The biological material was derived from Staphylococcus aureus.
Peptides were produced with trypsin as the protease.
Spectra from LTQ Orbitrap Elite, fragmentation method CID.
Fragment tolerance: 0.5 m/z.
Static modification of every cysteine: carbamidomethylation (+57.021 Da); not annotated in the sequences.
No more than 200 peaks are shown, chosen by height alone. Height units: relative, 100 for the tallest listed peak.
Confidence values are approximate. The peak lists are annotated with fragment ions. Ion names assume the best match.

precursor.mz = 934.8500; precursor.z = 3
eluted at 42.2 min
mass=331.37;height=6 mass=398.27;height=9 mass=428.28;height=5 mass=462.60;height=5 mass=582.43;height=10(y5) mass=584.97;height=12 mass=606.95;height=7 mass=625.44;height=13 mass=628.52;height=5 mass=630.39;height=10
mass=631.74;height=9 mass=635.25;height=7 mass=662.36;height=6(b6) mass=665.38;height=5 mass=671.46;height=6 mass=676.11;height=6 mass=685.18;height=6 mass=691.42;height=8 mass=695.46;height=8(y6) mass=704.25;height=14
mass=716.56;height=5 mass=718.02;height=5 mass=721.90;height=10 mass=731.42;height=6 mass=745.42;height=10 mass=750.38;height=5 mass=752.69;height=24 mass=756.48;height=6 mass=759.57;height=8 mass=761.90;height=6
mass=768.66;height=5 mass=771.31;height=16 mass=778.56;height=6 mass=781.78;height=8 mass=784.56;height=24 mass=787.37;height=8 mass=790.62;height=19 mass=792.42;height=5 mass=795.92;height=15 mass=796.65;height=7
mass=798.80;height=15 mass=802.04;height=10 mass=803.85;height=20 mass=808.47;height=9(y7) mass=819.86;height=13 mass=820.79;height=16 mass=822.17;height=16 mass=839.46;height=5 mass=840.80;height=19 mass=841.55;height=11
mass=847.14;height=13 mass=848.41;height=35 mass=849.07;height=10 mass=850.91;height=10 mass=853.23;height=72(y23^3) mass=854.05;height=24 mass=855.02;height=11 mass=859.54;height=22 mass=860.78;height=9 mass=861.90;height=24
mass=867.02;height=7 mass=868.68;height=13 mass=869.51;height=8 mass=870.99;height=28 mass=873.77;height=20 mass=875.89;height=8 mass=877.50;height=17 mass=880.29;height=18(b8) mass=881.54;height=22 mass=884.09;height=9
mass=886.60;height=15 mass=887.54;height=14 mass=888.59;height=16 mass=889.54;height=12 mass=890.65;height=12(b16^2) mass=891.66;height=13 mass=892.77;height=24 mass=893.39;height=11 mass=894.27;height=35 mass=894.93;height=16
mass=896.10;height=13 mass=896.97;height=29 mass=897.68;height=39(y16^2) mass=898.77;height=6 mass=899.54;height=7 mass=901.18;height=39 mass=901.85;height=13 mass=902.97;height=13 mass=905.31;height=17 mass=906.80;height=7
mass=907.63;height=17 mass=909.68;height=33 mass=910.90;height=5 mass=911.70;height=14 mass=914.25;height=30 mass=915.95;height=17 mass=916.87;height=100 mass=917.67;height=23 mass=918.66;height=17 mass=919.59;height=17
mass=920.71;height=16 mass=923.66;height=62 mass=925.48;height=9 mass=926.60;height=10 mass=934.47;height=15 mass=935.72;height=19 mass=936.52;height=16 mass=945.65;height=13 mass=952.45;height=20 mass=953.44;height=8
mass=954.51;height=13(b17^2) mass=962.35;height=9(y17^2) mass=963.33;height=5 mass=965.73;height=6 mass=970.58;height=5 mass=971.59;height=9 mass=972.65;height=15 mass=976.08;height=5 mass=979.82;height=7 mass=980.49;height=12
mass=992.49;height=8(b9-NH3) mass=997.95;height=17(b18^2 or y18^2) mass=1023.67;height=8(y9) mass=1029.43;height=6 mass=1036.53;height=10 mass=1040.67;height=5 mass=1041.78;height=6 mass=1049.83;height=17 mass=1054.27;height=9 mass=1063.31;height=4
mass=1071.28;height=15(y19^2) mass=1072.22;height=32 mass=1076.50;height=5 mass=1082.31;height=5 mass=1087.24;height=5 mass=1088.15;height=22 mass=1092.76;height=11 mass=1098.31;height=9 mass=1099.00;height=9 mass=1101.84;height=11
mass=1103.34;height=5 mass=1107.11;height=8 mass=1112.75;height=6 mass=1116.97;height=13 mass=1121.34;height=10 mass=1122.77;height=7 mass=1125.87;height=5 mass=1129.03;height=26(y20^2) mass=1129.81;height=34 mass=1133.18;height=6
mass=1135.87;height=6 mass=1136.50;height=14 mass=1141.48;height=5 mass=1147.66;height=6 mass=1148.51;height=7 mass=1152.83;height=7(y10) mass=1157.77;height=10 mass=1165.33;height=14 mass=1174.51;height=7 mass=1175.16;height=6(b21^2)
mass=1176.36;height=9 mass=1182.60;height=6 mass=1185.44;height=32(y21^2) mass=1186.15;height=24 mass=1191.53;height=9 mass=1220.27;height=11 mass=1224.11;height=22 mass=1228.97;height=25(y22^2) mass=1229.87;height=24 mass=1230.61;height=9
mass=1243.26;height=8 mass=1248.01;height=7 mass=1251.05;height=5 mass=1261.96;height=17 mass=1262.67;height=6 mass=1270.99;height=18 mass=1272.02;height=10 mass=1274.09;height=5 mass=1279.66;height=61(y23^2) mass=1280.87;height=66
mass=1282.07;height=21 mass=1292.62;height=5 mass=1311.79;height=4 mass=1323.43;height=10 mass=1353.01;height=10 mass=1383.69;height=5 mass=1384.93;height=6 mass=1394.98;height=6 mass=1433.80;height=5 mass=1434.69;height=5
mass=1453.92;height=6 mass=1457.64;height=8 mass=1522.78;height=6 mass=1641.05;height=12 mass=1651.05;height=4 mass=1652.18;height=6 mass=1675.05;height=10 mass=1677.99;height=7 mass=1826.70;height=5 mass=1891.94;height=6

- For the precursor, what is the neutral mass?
  Evaluating 3 × (m/z − 1.00728) gives 2801.528 Da.

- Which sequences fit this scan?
  NMTSLDFAEITKTTPEKSLLKPLPK (99%)

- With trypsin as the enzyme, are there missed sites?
  2 altogether: after K12 and K17.

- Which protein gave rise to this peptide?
  Large ribosomal subunit protein uL2 (rplB, P60431), residues 15 to 39.

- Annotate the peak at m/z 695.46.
  The signal at m/z 695.46 corresponds to y6, namely the last 6 residues (LKPLPK), charge 1+.

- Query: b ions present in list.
  b6, b8, b16, b17 and b21.